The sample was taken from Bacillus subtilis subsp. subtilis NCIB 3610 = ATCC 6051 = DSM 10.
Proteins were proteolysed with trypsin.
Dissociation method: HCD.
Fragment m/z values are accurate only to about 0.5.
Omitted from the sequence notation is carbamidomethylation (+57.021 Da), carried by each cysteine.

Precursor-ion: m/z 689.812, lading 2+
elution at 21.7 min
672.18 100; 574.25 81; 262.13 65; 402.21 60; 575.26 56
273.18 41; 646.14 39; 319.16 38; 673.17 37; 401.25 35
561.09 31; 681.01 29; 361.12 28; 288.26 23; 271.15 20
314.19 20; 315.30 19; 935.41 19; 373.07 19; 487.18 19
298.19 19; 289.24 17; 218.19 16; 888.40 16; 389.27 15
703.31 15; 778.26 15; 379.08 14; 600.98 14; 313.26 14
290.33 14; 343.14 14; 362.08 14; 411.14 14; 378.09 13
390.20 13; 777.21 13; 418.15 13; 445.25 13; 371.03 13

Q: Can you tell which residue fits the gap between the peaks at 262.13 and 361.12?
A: Observed 98.99, residue mass 99.07, matched to valine (V).

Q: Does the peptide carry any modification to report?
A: Yes, this peptide carries oxidation on M3.

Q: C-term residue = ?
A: Residue: lysine (K).

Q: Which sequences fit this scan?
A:
1) VDM[+15.9949]ENAGADVVDK 0.99

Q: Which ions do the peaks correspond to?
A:
y2	262.13
y6	646.14
prec-H2O^2	681.01
y3	361.12
y9	888.40
y7	703.31
y3-H2O or y7-H2O^2	343.14
b3	362.08

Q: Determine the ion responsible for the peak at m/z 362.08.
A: For m/z 362.08, the assignment is b3: the first 3 residues (VDM), charge 1+.

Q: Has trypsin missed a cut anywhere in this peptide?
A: Zero.

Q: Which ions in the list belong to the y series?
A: y2, y3, y6, y7 and y9.